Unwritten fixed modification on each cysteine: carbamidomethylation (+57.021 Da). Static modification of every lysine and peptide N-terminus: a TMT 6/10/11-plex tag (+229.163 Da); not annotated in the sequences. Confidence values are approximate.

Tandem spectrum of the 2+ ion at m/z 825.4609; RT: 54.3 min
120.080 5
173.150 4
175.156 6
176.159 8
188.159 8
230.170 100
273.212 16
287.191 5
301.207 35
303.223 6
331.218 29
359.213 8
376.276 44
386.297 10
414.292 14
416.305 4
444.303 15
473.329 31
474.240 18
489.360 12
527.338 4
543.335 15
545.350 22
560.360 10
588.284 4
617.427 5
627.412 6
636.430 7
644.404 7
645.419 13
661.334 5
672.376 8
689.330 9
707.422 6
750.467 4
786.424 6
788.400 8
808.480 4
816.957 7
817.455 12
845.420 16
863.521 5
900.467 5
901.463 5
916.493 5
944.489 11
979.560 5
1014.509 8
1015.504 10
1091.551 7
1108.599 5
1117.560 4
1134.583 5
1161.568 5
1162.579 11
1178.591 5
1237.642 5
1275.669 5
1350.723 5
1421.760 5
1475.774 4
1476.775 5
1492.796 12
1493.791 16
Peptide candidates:
1) AIEENNNFIK (fairly confident, 90%)
PTMs: only the fixed ones | Elemental formula: C68[13C]8H122N16[15N]2O22 | Matched intensity: 45% | Cleavages seen: 9 of 9 | Measured neutral mass: 1648.907 Da | Residues whose order the peaks leave open: none
Interpreted peaks: 230.170 (cleaved tag), 376.276 (y1), 301.207 (b1), 273.212 (a1), 543.335 (b3), 414.292 (b2), 489.360 (y2), 817.455 (prec-NH3++ isotope), 386.297 (a2), 672.376 (b4), 1014.509 (b7), 636.430 (y3), 816.957 (prec-NH3++), 786.424 (b5), 901.463 (b6 isotope), 1161.568 (b8), 120.080 (Imm-F), 900.467 (b6), 750.467 (y4)

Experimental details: The study covers Homo sapiens and Mus musculus. Sample details: method: TMT isobaric labelling, high pH reversed-phase fractionation, nanoLC-MS/MS DDA; fraction: fraction 10. The peptides result from digestion with trypsin. Fragmentation was carried out by HCD.